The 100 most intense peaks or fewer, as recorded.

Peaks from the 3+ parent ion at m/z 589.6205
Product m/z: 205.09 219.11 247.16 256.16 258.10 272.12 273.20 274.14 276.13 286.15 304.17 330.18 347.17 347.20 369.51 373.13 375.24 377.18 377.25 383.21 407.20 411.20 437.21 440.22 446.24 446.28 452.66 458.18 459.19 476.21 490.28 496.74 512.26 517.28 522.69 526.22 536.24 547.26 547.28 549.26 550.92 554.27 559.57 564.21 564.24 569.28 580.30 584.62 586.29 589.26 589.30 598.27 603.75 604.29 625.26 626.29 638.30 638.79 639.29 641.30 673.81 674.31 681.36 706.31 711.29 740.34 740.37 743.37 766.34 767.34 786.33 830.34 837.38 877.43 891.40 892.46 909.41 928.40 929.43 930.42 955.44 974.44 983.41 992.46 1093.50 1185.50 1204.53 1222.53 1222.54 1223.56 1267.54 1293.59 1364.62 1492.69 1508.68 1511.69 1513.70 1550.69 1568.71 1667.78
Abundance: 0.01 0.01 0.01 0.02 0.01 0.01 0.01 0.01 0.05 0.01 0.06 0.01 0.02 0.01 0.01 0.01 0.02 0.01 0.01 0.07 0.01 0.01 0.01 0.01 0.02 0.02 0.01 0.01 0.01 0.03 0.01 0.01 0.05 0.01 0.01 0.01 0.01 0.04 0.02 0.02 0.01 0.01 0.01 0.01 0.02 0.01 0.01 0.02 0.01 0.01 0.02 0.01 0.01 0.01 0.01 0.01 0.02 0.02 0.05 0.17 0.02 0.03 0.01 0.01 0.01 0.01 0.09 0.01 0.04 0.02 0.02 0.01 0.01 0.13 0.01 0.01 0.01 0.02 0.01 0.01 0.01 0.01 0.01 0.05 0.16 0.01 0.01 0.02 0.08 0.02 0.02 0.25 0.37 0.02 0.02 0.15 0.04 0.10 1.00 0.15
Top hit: VVGFAAETDHVEEHAR
Conf.: 99%
Elemental formula: C76H115N23O26
Calculated monoisotopic mass: 1765.8384 Da
Precursor mass error: +0.7 ppm
Share of listed intensity explained: 75%
Bonds covered: 13 of 15
Protein match: Coenzyme A biosynthesis bifunctional protein CoaBC (coaBC, A0A0H3CEG5)
Location: 322-337
Species: Caulobacter vibrioides
Precursor neutral mass: 1765.840 Da
Specificity: one end was not made by the enzyme
Order not fixed by the main ion series: H14-R16
Marked peaks:
- y14, 1568.71
- y12, 1364.62
- y11, 1293.59
- y5, 641.30
- y9, 1093.50
- y13, 1511.69
- y15, 1667.78
- y7, 877.43
- y14-H2O, 1550.69
- y6, 740.37
- y10, 1222.54
- y3, 383.21
- VGF internal, 304.17
- y4, 512.26
- y8, 992.46
- GFA internal, 276.13
- y9^2, 547.26
- y12-NH3^2, 674.31
- GFAA internal, 347.17
- y12-H2O^2, 673.81
- y11-NH3^2, 638.79
- AAE internal, 272.12
- y8-H2O, 974.44
- y10-H2O, 1204.53
- FA internal, 219.11

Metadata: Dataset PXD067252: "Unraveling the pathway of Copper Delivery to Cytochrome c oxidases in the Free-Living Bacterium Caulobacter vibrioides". Material from Caulobacter vibrioides NA1000 was analysed. Protein cleavage by trypsin. Instrument = timsTOF Pro.